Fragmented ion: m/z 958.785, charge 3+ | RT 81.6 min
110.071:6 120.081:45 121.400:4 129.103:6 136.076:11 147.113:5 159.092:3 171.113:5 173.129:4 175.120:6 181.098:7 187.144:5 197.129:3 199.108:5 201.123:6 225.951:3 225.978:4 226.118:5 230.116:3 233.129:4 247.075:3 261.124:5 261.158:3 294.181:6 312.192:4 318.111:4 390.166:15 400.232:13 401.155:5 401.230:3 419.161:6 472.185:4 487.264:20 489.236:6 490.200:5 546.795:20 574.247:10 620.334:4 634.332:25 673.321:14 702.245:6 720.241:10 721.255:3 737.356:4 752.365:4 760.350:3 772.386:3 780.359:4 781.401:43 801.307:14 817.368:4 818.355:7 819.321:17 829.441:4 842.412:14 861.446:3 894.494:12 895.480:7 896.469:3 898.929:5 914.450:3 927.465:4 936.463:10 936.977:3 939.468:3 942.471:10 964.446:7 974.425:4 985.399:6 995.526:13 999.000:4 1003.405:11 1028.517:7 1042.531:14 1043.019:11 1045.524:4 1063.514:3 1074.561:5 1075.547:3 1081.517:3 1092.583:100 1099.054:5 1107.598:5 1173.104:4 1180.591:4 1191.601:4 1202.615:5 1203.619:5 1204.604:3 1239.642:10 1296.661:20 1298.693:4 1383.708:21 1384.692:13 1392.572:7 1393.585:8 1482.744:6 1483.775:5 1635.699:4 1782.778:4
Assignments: {"y1": 175.12, "y4": 400.23, "y5": 487.26, "y6": 634.33, "y7": 781.40, "y8": 894.49, "y9": 995.53, "y10": 1092.58, "y10^2": 546.80, "y11": 1239.64, "y11^2": 620.33, "y12": 1296.66, "y13": 1383.71, "y17^2": 936.46, "y19^2": 1028.52, "b2": 247.08, "b3": 318.11, "b4": 419.16, "b5": 490.20, "b7": 720.24, "b8": 819.32, "b10": 1003.41, "b13": 1392.57, "b16": 1635.70, "b17": 1782.78, "y10-18": 1074.56, "y10-17": 1075.55, "y17-18^2": 927.47, "b4-18": 401.16, "b5-18": 472.19, "b7-18": 702.25, "b8-18": 801.31, "b10-18": 985.40, "int(PT-28)": 171.11, "int(PT-18)": 181.10, "int(VP)": 197.13, "int(PT)": 199.11, "int(PAG)": 226.12, "int(PY-28)": 233.13, "int(PY)": 261.12, "int(IF)": 261.16, "int(PTI-18)": 294.18, "int(PTI)": 312.19, "int(PYE)": 390.17, "int(PYEV)": 489.24, "int(PSPYEV)": 673.32, "immonium F": 120.08, "immonium Y": 136.08, "b13+i": 1393.59}
Sequences that fit:
1. MDATAN(+0.98)DVPSPYEVSGFPTIFFSPAGR 98%
Theoretical neutral mass: 2873.3218 Da; Explained intensity: 69%; Bond coverage: 19 of 26

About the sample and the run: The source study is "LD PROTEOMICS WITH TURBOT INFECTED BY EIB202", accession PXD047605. The biological source of the sample is Scophthalmus maximus. Experimental condition: material: liver lipid droplets; time: 48 hours post-injection; treatment: PBS injection (control). Digestion: trypsin. Instrument: Q Exactive HF (fragmentation by HCD).